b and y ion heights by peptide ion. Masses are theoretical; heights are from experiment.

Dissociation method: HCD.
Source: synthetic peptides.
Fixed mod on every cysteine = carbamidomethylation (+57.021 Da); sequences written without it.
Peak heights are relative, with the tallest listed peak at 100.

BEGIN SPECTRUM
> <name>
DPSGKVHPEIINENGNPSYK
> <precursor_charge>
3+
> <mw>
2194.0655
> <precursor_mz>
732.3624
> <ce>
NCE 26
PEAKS
147.113: 10 "y1"
199.108: 3 "y3++"
213.087: 15 "b2"
300.119: 9 "b3"
310.176: 15 "y2"
357.140: 4 "b4"
397.208: 5 "y3"
409.711: 3 "b8++"
474.233: 82 "b9++"
485.235: 4 "b5"
494.261: 49 "y4"
511.731: 5 "y9++"
530.775: 100 "b10++"
568.273: 5 "y10++"
584.304: 9 "b6"
587.317: 47 "b11++"
608.304: 4 "y5"
644.338: 22 "b12++"
665.325: 23 "y6"
689.336: 3 "y12++"
708.859: 22 "b13++"
721.363: 68 "b7"
737.862: 84 "y13++"
765.881: 7 "b14++"
779.368: 38 "y7"
794.392: 12 "b15++"
806.392: 11 "y14++"
851.413: 22 "b16++"
855.926: 5 "y15++"
908.411: 34 "y8"
919.973: 5 "y16++"
943.456: 6 "b18++"
947.458: 7 "b9"
948.484: 26 "y17++"
992.000: 44 "y18++"
1022.454: 82 "y9"
1060.542: 9 "b10"
1135.538: 44 "y10"
1173.626: 7 "b11"
1248.622: 19 "y11"
1377.664: 3 "y12"
1474.717: 7 "y13"
END SPECTRUM

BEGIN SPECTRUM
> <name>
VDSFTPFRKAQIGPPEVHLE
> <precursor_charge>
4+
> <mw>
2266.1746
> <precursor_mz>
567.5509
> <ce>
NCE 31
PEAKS
148.060: 5 "y1"
215.103: 39 "b2"
261.145: 15 "y2"
302.135: 3 "b3"
362.187: 2 "y6++"
398.203: 24 "y3"
410.714: 23 "y7++"
439.224: 1 "y8++"
497.272: 13 "y4"
515.612: 1 "b14+++"
550.251: 1 "b5"
573.318: 9 "y15+++"
607.000: 12 "y16+++"
626.314: 3 "y5"
639.336: 1 "b11++"
656.023: 7 "y17+++"
659.362: 1 "y12++"
685.034: 42 "y18+++"
723.367: 100 "y6"
723.376: 100 "y19+++"
724.388: 31 "b13++"
737.412: 1 "y13++"
810.946: 3 "y14++"
820.420: 34 "y7"
859.473: 47 "y15++"
877.441: 32 "y8"
885.962: 19 "b16++"
909.997: 16 "y16++"
935.497: 2 "b17++"
983.531: 3 "y17++"
990.525: 7 "y9"
1118.584: 1 "y10"
1189.621: 1 "y11"
END SPECTRUM

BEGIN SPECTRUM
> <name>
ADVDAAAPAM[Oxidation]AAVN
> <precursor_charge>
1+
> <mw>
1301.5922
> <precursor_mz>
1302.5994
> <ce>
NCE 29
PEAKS
472.204: 12 "b5"
521.239: 8 "y5"
543.241: 31 "b6"
614.278: 23 "b7"
689.329: 100 "y7"
760.366: 26 "y8"
929.403: 8 "b10"
1000.440: 10 "b11"
END SPECTRUM

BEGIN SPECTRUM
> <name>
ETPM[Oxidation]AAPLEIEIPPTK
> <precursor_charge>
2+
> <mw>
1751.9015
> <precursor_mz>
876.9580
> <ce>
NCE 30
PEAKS
147.113: 1 "y1"
231.098: 1 "b2"
248.160: 1 "y2"
345.213: 5 "y3"
442.266: 100 "y4"
546.223: 2 "b5"
555.350: 7 "y5"
568.832: 2 "y10++"
617.260: 5 "b6"
684.393: 3 "y6"
761.913: 50 "y14++"
797.477: 5 "y7"
926.519: 4 "y8"
1039.603: 1 "y9"
1136.656: 62 "y10"
1207.693: 13 "y11"
1278.730: 9 "y12"
1425.766: 1 "y13"
END SPECTRUM

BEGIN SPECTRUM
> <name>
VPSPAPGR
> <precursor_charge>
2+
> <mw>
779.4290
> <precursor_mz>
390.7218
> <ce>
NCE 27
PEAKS
175.119: 3 "y1"
197.128: 17 "b2"
249.145: 42 "y5++"
284.160: 15 "b3"
292.661: 11 "y6++"
329.193: 13 "y3"
341.188: 100 "y7++"
400.230: 7 "y4"
452.250: 1 "b5"
497.283: 83 "y5"
584.315: 57 "y6"
681.368: 16 "y7"
END SPECTRUM

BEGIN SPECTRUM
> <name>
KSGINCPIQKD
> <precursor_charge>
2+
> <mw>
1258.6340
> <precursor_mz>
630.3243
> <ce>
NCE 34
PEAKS
134.045: 5 "y1"
216.134: 11 "b2"
250.645: 1 "b5++"
262.140: 100 "y2"
273.156: 2 "b3"
330.660: 13 "b6++"
379.187: 6 "b7++"
380.687: 1 "y6++"
386.240: 10 "b4"
390.198: 21 "y3"
435.729: 2 "b8++"
499.758: 1 "b9++"
500.283: 8 "b5"
503.282: 2 "y4"
563.805: 1 "b10++"
600.335: 23 "y5"
660.313: 34 "b6"
757.366: 4 "b7"
760.366: 8 "y6"
870.450: 32 "b8"
874.409: 9 "y7"
987.493: 1 "y8"
998.509: 21 "b9"
1044.514: 8 "y9"
1131.546: 8 "y10"
END SPECTRUM

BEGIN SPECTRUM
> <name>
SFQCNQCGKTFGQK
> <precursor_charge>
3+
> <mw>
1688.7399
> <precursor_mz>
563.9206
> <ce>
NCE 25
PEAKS
147.113: 3 "y1"
235.108: 24 "b2"
240.134: 1 "y4++"
275.171: 1 "y2"
332.193: 3 "y3"
354.706: 1 "y6++"
363.166: 5 "b3"
383.216: 2 "y7++"
463.232: 5 "y8++"
479.261: 2 "y4"
523.197: 1 "b4"
527.261: 3 "y9++"
580.309: 4 "y5"
584.282: 17 "y10++"
637.240: 1 "b5"
664.298: 77 "y11++"
708.404: 1 "y6"
728.327: 100 "y12++"
765.298: 1 "b6"
765.425: 3 "y7"
801.861: 3 "y13++"
925.329: 1 "b7"
925.456: 2 "y8"
1053.515: 1 "y9"
1167.557: 1 "y10"
END SPECTRUM

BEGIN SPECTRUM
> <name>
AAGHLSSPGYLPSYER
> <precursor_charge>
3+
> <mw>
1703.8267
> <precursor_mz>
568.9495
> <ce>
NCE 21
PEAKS
143.081: 1 "b2"
175.119: 1 "y1"
304.162: 1 "y2"
326.158: 46 "y5++"
337.162: 1 "b4"
361.185: 1 "b8++"
382.701: 8 "y6++"
389.696: 1 "b9++"
450.246: 1 "b5"
464.232: 1 "y7++"
467.225: 1 "y3"
471.227: 27 "b10++"
492.743: 1 "y8++"
527.769: 26 "b11++"
537.278: 1 "b6"
541.269: 3 "y9++"
554.257: 4 "y4"
576.296: 1 "b12++"
624.310: 4 "b7"
651.310: 100 "y5"
764.394: 7 "y6"
778.384: 9 "b9"
927.457: 1 "y7"
941.448: 33 "b10"
984.479: 1 "y8"
1054.532: 14 "b11"
END SPECTRUM